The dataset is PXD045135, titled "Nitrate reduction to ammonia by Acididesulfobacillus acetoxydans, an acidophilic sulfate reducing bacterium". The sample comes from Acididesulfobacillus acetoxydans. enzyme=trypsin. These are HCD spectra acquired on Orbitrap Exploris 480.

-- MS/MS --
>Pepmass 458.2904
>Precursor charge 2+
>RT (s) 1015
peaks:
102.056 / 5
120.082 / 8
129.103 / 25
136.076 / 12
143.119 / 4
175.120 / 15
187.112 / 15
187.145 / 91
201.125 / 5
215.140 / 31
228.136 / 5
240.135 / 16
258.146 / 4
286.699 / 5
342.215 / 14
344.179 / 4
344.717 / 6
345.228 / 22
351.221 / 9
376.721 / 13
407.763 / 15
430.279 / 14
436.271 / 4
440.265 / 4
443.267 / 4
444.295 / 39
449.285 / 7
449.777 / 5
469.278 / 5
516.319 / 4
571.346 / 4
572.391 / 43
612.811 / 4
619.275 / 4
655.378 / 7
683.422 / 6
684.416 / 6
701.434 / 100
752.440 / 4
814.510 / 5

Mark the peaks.
y1 +R (175.12), y3 +GL (345.23), y4 +V (444.30), y5 +K (572.39), y5++ (286.70), y6 +E (701.43), y6++ (351.22), y7++ +L (407.76), b2 +TL (215.14), b5 +EKV (571.35), y6-H2O (683.42), y6-H2O++ (342.22), a2 (187.15), precursor-H2O++ (449.29), precursor-NH3++ (449.78), int EK-H2O (240.14), int EK (258.15), imm(E) (102.06)

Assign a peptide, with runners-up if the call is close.
TLEKVGLR
Confidence: 99%

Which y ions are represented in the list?
y1, y3, y4, y5, y6 and y7.

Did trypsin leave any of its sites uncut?
1 skipped, after K4.